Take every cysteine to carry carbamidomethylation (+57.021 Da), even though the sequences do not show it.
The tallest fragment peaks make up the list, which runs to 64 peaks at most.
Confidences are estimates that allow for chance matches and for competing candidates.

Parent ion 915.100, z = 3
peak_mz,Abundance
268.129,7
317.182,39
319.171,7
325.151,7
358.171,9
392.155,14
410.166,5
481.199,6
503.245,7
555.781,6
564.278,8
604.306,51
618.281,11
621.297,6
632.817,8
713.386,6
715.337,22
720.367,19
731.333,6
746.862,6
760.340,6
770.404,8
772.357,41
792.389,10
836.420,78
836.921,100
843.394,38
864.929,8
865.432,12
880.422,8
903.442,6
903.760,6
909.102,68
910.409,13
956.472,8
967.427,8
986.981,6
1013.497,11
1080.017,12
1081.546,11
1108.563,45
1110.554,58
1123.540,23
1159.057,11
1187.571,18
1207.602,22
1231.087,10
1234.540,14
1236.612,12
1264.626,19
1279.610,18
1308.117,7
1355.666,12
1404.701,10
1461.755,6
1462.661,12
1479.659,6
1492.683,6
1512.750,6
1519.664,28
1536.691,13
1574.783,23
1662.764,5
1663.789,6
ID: QGPSGASGERGPP[Oxidation]GPMGPPGLAGPP[Oxidation]GESGR
Confidence in the match: 0.70
Not ruled out: anything else (0.30)
Measured neutral mass: 2742.278 Da
What each peak is:
268.13	int(GPP[Oxidation])
319.17	y3
325.15	int(GPP[Oxidation]G)
358.17	y7^2
410.17	b5-17
481.20	b6-17
555.78	y12^2
604.31	y13^2
618.28	y6
632.82	y14^2
715.34	y7
731.33	b16-18^2
746.86	y16^2
760.34	b17-17^2
772.36	y8
843.39	y9
880.42	y19^2
909.10	precursor-18^3
910.41	b10-17
956.47	y10
967.43	b11-17
986.98	y21^2
1013.50	y11
1080.02	y23^2
1110.55	y12
1123.54	y24^2
1159.06	y25^2
1187.57	y26^2
1207.60	y13
1231.09	y27^2
1234.54	b14-17
1264.63	y14
1279.61	y28^2
1308.12	y29^2
1479.66	b16
1519.66	b17-17
1536.69	b17
1662.76	y18

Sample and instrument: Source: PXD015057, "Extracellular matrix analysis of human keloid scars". The sample originates from Homo sapiens. Sample conditions: material: dermis (de-epithelialized skin); extract: 4 M guanidine hydrochloride (integral ECM fraction). The protein sample was treated with trypsin for digestion. Instrument | Q Exactive.